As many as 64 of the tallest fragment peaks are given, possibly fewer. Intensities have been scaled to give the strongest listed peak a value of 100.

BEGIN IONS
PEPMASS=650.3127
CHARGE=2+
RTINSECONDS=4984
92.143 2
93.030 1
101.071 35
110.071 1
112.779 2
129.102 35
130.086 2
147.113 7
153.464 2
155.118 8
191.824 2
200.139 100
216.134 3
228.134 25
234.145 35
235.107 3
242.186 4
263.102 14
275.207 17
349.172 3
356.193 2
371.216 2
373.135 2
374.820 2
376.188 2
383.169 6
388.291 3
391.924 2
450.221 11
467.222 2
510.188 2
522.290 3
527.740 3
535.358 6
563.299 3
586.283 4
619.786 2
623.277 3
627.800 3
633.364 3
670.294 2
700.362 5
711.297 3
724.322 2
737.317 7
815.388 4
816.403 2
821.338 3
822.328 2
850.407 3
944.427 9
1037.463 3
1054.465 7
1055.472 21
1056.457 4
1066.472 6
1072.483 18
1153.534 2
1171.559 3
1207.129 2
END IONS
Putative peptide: [Carbamidomethyl]-AVQEDHITDSK [medium]
Observed mass: 1298.611 Da
Ions assigned: 101.071 a1, 110.071 Imm-H, 129.102 y1-H2O, 130.086 y1-NH3, 147.113 y1, 200.139 a2, 216.134 y2-H2O, 228.134 b2, 234.145 y2, 349.172 y3, 356.193 b3, 373.135 int QED, 450.221 y4, 467.222 b4-H2O, 527.740 y9-H2O^2, 563.299 y5, 586.283 y10^2, 700.362 y6, 737.317 b6, 815.388 y7, 850.407 b7, 944.427 y8, 1055.472 y9-NH3, 1066.472 b9, 1072.483 y9, 1171.559 y10

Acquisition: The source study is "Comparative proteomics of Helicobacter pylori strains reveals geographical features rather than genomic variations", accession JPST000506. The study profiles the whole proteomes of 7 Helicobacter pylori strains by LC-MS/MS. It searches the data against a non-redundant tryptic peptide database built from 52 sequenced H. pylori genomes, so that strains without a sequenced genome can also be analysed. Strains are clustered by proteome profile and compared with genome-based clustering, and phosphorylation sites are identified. Sample conditions: organism: Helicobacter pylori. The proteins had been digested by trypsin.